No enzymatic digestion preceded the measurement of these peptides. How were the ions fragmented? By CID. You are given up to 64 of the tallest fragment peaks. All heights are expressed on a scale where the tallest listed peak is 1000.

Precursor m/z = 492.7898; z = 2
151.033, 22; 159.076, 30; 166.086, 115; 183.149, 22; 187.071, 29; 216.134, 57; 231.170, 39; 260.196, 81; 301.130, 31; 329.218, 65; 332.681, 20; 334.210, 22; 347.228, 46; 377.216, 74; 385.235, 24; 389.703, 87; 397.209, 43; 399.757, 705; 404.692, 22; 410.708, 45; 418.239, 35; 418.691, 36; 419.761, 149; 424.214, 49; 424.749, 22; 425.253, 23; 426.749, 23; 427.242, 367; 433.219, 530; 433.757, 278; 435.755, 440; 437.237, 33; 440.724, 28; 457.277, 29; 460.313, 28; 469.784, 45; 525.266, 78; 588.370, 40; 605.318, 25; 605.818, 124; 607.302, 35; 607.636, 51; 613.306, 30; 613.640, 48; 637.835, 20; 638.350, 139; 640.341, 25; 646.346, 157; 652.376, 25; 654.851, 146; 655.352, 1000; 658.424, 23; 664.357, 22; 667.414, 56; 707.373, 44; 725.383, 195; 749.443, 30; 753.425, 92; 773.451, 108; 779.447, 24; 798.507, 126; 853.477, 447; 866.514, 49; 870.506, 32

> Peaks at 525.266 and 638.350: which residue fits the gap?
Gap 113.084: leucine or isoleucine (L/I), residue mass 113.084.

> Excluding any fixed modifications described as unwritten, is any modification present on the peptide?
No reportable modification.

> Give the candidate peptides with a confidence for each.
* DAPIQLSKI: 0.99

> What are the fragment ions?
159.076 = a2 | 187.071 = b2 | 260.196 = y2 | 329.218 = y3-H2O | 347.228 = y3 | 397.209 = b4 | 399.757 = y7 2+ | 418.239 = b8-H2O 2+ | 427.242 = b8 2+ | 457.277 = internal-QLSK | 460.313 = y4 | 525.266 = b5 | 588.370 = y5 | 638.350 = b6 | 667.414 = internal-PIQLSK | 707.373 = b7-H2O | 725.383 = b7 | 798.507 = y7 | 853.477 = b8
Likely co-fragmented peptide: LPDGRTLIV, 2+, precursor 492.30. Ions: 231.170 = y2 | 640.341 = b6 | 658.424 = y6 | 753.425 = b7 | 773.451 = y7 | 866.514 = b8 | 870.506 = y8